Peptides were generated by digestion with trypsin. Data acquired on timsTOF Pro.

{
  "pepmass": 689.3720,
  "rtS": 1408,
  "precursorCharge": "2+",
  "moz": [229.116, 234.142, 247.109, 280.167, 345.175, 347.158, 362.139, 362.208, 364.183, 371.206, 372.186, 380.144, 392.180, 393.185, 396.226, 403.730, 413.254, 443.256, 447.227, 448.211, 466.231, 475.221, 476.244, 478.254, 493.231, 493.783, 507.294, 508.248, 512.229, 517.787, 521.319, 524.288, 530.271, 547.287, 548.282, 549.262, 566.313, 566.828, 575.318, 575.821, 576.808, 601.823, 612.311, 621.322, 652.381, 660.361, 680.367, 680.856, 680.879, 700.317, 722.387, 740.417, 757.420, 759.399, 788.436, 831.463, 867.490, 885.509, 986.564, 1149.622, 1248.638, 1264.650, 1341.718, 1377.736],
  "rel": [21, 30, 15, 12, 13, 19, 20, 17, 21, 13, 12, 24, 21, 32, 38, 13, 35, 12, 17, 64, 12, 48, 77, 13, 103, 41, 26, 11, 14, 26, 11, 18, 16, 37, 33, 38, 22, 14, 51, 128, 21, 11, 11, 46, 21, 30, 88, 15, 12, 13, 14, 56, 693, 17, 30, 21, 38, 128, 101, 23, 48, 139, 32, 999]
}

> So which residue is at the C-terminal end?
K, lysine.

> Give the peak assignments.
234.14 y2 | 362.21 y3 | 476.24 y4 | 547.29 y5 | 660.36 y6 | 757.42 y7 | 885.51 y8 | 443.26 y8^2+ | 986.56 y9 | 493.78 y9^2+ | 1149.62 y10 | 575.32 y10^2+ | 1264.65 y11 | 229.12 b2 | 392.18 b3 | 493.23 b4 | 621.32 b5 | 831.46 b7 | 345.18 y3-NH3 | 867.49 y8-H2O | 566.31 y10-H2O^2+ | 475.22 b4-H2O | 364.18 a3 | 680.37 prec-H2O^2+ | 680.86 prec-NH3^2+ | 1377.74 prec | 380.14 DYT internal

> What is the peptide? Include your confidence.
LDYTKPLANQSK, very strong

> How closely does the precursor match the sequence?
Expected m/z 689.3723; deviation -0.4 ppm.